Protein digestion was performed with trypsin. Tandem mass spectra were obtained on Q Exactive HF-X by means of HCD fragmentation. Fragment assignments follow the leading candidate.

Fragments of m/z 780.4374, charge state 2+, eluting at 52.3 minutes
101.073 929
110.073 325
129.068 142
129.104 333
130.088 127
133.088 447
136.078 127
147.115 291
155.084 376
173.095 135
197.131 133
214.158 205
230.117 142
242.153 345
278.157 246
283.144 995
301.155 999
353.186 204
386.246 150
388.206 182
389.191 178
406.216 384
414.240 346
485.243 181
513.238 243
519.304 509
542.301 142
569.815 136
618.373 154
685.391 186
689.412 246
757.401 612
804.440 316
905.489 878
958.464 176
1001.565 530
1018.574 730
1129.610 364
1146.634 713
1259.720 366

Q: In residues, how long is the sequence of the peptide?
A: 14 amino acid residues.

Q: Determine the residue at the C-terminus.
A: Lysine, symbol K.

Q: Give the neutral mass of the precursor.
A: It is 1558.860 Da, since (m/z − 1.00728) × 2 gives that value.

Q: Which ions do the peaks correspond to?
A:
y1 +K	147.115
y2 +M	278.157
y3 +Q	406.216
y4 +I	519.304
y5 +V	618.373
y6 +A	689.412
y7 +D	804.440
y8 +T	905.489
y9 +L	1018.574
y10 +Q	1146.634
y11 +I	1259.720
b2 +AT	173.095
b3 +Q	301.155
b4 +I	414.240
b5 +Q	542.301
y1-H2O	129.104
y1-NH3	130.088
y3-H2O	388.206
y3-NH3	389.191
y10-NH3	1129.610
y12-H2O^2+	685.391
b2-H2O	155.084
b3-H2O	283.144
a4	386.246
int QI-CO	214.158
int TQ	230.117
int QI	242.153
immonium Q	101.073

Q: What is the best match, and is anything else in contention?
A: ATQIQLTDAVIQMK
Match probability: 99%

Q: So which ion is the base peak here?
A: The ion b3 accounts for m/z 301.155: the first 3 residues (ATQ), charge 1+.

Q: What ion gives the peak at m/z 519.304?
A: For m/z 519.304, the assignment is y4: the last 4 residues (IQMK), charge 1+.